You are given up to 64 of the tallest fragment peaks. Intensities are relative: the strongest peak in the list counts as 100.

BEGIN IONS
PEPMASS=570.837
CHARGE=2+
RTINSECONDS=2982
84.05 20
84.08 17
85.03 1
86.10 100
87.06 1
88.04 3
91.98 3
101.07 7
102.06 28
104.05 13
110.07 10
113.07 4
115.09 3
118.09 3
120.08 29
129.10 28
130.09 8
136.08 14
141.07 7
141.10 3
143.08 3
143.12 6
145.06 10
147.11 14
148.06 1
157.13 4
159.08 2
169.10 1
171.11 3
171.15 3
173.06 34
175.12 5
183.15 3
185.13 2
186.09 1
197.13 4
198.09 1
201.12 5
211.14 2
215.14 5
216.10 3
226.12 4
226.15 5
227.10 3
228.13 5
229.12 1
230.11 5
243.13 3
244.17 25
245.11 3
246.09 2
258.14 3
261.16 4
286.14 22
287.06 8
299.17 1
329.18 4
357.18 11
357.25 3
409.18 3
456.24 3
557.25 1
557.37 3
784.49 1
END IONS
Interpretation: [+43.0058]-ELAVQSLLPK (prob. 0.90)
Elemental formula: C51H89N13O16 | Monoisotopic mass: 1139.6550 Da | Backbone bonds with an ion: 8 of 9 | Residues the ladder does not order: S6-L7
Labelled peaks:
84.05: imm(E-H2O)
84.08: imm(K-NH3)
86.10: imm(L/I)
101.07: imm(Q)
102.06: imm(E)
129.10: y1-H2O
130.09: y1-NH3
143.12: AV-CO internal
145.06: a1
147.11: y1
157.13: LA-CO internal
171.11: AV internal
173.06: b1
183.15: LP-CO internal
185.13: LA internal
198.09: QS-H2O internal
201.12: SL internal
211.14: LP internal
216.10: QS internal
226.15: y2-H2O
228.13: VQ internal
244.17: y2
258.14: a2
286.14: b2
299.17: AVQ internal
329.18: a3
357.18: b3
357.25: y3
456.24: b4
557.37: y5
784.49: y7

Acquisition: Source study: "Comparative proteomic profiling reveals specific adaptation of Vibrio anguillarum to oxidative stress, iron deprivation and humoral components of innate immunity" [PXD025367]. Sample origin: Vibrio anguillarum. The peptides result from digestion with trypsin. For these measurements the instrument was Q Exactive and fragmentation was done by HCD.